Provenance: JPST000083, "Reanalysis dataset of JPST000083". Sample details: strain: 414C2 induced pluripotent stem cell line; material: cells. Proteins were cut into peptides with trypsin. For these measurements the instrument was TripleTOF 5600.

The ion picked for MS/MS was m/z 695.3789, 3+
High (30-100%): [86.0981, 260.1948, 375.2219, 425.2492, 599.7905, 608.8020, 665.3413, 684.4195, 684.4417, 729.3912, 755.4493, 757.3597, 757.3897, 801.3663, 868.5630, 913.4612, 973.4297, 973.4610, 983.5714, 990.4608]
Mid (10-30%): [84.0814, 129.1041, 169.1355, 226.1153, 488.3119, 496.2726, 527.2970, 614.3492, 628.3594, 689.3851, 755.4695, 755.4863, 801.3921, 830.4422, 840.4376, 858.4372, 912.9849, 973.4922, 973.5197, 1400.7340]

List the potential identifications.
1) REQLTETDKDIAPVLDLK (0.99)

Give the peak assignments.
immonium K-NH3 84.08
immonium L/I 86.10
y1-H2O 129.10
y2 260.19
y3 375.22
y4 488.31
b4 527.30
b10-H2O^2 599.79
b10^2 608.80
b11^2 665.34
y6 684.42
precursor-H2O^3 689.39
a6 729.39
y7 755.47
b6 757.39
a7 830.44
b7-H2O 840.44
b7 858.44
y8 868.56
b16^2 912.98
b8 973.46
y9 983.57
b12 1400.73

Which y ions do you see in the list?
y2, y3, y4, y6, y7, y8 and y9.